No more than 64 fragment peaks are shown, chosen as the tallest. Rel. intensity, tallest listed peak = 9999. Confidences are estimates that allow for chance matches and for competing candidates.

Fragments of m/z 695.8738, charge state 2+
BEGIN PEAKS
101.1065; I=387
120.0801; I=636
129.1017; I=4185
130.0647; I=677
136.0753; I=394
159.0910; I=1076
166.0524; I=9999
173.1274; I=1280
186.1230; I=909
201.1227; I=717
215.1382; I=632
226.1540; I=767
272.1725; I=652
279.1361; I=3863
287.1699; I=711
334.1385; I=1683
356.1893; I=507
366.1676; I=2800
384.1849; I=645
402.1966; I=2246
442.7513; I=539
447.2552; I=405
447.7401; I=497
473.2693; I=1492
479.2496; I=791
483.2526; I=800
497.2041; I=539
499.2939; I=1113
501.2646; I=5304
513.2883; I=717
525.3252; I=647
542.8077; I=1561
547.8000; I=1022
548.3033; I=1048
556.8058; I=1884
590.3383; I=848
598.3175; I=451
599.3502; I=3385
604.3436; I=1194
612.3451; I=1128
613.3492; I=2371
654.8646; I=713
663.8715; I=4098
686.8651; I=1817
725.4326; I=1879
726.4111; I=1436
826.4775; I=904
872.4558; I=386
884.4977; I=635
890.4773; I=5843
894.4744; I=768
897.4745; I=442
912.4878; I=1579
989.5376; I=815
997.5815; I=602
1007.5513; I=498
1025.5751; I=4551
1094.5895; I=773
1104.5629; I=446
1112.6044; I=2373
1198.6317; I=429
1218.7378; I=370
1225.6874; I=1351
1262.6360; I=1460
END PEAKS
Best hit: KGTDVPKWISIM(+15.99)
Chance of being right: 99%
Other candidates: none
Theoretical neutral mass: 1389.7326 Da | Precursor mass error: +0.3 ppm | Intensity explained: 79%
Explained peaks:
mz,ion
101.1065,a1
159.0910,imm W
166.0524,y1
173.1274,internal-IS-CO
186.1230,b2
201.1227,internal-IS
215.1382,y2-CH4SO
226.1540,internal-PK
279.1361,y2
287.1699,b3
366.1676,y3
384.1849,b4-H2O
402.1966,b4
447.7401,b8-H2O++
473.2693,a5
479.2496,y4
483.2526,b5-H2O
501.2646,b5
513.2883,b9++
547.8000,b10-H2O++
548.3033,b10-H2O++ iso1
556.8058,b10++
598.3175,b6
604.3436,b11-H2O++
612.3451,internal-PKWIS
613.3492,b11++
663.8715,parent-CH4SO++
686.8651,parent-H2O++
725.4326,internal-PKWISI
726.4111,b7
826.4775,y7-CH4SO
884.4977,a8
890.4773,y7
894.4744,b8-H2O
912.4878,b8
989.5376,y8
997.5815,a9
1025.5751,b9
1094.5895,b10-H2O
1104.5629,y9
1112.6044,b10
1225.6874,b11
1262.6360,y11

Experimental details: In terms of species, the sample is from Homo sapiens. Fragmentation mode: HCD.